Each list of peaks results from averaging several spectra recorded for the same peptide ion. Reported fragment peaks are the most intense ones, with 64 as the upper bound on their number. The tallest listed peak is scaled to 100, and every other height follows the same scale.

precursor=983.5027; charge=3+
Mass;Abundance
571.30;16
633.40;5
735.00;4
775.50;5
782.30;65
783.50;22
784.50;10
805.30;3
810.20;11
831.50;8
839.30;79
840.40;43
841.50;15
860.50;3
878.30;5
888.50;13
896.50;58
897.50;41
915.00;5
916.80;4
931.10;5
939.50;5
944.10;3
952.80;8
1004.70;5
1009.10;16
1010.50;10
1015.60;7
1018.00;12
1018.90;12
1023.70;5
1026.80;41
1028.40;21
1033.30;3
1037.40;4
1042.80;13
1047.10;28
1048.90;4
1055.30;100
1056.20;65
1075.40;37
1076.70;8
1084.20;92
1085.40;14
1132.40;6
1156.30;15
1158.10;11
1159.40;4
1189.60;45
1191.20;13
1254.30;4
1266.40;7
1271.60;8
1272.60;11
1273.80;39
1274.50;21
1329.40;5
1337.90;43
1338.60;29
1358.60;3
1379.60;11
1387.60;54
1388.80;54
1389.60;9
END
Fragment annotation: 571.30: y5, 782.30: y7, 839.30: y8, 896.50: y9, 1156.30: y11, 1158.10: y23++, 1338.60: b15, 1026.80: b21++, 1055.30: b22++, 1084.20: b23++, 1132.40: b24++, 1189.60: b25++, 1273.80: b27++, 1337.90: b28++, 1387.60: b29++, 878.30: y9-H2O, 810.20: b9-H2O, 831.50: b18-H2O++, 1018.00: b21-H2O++, 897.50: y9 iso1
Putative IDs:
1) SLYAGAAHGPSPTAGEVLIM(ox)LGGPNPAEVR	probable
Modifications: oxidation on M20
Molecular formula: C129H206N36O41S
Monoisotopic mass: 2947.4862 Da
Bond coverage: 11 of 29

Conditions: Material from Escherichia coli was analysed. Note that fragmentation was by CID. The fragment scans are low resolution (about ±0.5 m/z).